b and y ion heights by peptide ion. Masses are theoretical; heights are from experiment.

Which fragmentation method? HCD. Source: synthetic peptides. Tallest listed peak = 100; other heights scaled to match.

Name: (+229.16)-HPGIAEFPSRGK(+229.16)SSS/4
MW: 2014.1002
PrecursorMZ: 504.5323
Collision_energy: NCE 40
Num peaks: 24
106.050 2 y_1
184.118 5 b_1++
232.645 6 b_2++
261.155 38 b_3++
317.697 11 b_4++
345.531 3 y_8+++
353.216 7 b_5++
367.229 100 b_1
417.737 3 b_6++
464.282 2 b_2
469.267 5 y_7++
517.793 44 y_8++
521.303 41 b_3
583.314 3 b_9++
591.327 40 y_9++
634.387 5 b_4
637.372 2 y_4
655.849 28 y_10++
691.367 53 y_11++
694.393 5 y_5
705.424 3 b_5
747.909 11 y_12++
776.420 20 y_13++
834.467 3 b_6

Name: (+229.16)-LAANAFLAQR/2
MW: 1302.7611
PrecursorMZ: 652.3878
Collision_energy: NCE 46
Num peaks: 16
175.119 70 y_1
303.178 10 y_2
343.254 50 b_1
374.215 12 y_3
414.291 42 b_2
485.328 34 b_3
487.299 8 y_4
599.371 100 b_4
634.367 6 y_5
670.409 82 b_5
705.404 6 y_6
817.477 29 b_6
819.447 4 y_7
890.484 5 y_8
930.561 4 b_7
961.521 11 y_9

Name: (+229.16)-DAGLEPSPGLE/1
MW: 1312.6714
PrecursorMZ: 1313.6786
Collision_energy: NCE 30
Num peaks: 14
345.197 9 b_1
415.219 24 y_4
416.234 7 b_2
473.256 8 b_3
502.251 2 y_5
586.340 24 b_4
599.304 14 y_6
715.382 100 b_5
728.346 2 y_7
812.435 6 b_6
899.467 27 b_7
969.489 2 y_10
1053.541 4 b_9
1166.625 9 b_10

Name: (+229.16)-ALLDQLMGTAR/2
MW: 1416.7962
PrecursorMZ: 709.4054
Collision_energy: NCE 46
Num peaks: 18
175.119 83 y_1
246.156 16 y_2
301.207 93 b_1
347.204 6 y_3
404.225 12 y_4
414.291 65 b_2
527.375 33 b_3
535.266 9 y_5
642.402 100 b_4
648.350 9 y_6
770.461 60 b_5
776.408 60 y_7
883.545 14 b_6
891.435 9 y_8
1004.519 6 y_9
1014.586 3 b_7
1071.607 3 b_8
1117.603 5 y_10

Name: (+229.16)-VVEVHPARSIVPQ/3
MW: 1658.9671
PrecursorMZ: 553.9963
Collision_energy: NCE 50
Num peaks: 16
147.076 48 y_1
244.129 52 y_2
329.239 54 b_1
343.198 1 y_3
397.242 9 b_5++
428.307 43 b_2
445.768 1 b_6++
481.287 4 b_7++
557.350 100 b_3
559.338 10 b_8++
602.854 3 b_9++
656.418 29 b_4
659.396 2 b_10++
793.477 7 b_5
867.505 9 y_8
961.567 3 b_7

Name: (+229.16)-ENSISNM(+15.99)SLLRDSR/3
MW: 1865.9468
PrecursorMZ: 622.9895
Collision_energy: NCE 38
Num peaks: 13
175.119 7 y_1
262.151 100 y_2
359.213 5 b_1
377.178 4 y_3
380.227 5 y_6++
423.743 3 y_7++
473.256 6 b_2
560.288 19 b_3
646.363 1 y_5
673.372 8 b_4
760.404 5 b_5
803.409 7 b_12++
874.447 4 b_6

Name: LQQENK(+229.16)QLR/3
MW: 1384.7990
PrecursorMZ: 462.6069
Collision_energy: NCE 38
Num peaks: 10
175.119 19 y_1
242.150 13 b_2
288.203 5 y_2
387.263 6 y_4++
416.262 5 y_3
444.285 16 y_5++
508.806 26 y_6++
572.835 100 y_7++
636.865 26 y_8++
1098.610 2 b_7

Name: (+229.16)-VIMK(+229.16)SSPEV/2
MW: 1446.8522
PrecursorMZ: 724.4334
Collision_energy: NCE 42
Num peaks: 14
247.129 2 y_2
329.239 100 b_1
344.182 14 y_3
431.214 3 y_4
442.323 58 b_2
465.814 16 b_4++
509.330 16 b_5++
552.846 17 b_6++
573.363 29 b_3
665.894 6 b_8++
875.504 9 y_6
1006.544 6 y_7
1017.653 1 b_5
1119.628 8 y_8

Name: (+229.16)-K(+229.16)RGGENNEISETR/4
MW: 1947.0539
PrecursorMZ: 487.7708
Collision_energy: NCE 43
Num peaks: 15
175.119 40 y_1
276.167 81 y_2
294.218 5 b_1++
329.543 13 b_5+++
367.557 20 b_6+++
372.268 6 b_2++
405.209 7 y_3
405.572 42 b_7+++
448.586 10 b_8+++
492.241 100 y_4
493.811 19 b_5++
550.832 49 b_6++
605.325 35 y_5
607.854 58 b_7++
672.375 21 b_8++

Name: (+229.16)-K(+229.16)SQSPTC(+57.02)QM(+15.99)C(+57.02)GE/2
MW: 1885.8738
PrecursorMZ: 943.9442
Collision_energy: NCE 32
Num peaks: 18
365.113 31 y_3
512.148 17 y_4
544.329 12 b_6++
587.428 28 b_1
624.345 21 b_7++
640.207 6 y_5
688.374 100 b_8++
761.892 55 b_9++
800.237 8 y_6
802.519 30 b_3
841.907 27 b_10++
870.418 28 b_11++
889.551 66 b_4
998.338 21 y_8
1085.370 5 y_9
1087.651 22 b_6
1247.682 17 b_7
1375.740 23 b_8

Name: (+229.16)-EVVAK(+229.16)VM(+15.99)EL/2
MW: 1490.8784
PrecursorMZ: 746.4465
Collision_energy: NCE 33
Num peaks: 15
359.213 76 b_1
408.180 8 y_3
458.281 60 b_2
493.326 55 b_5++
542.860 100 b_6++
557.350 47 b_3
616.378 40 b_7++
628.387 26 b_4
680.899 66 b_8++
864.506 12 y_5
935.543 19 y_6
985.645 8 b_5
1034.612 18 y_7
1084.713 5 b_6
1133.680 15 y_8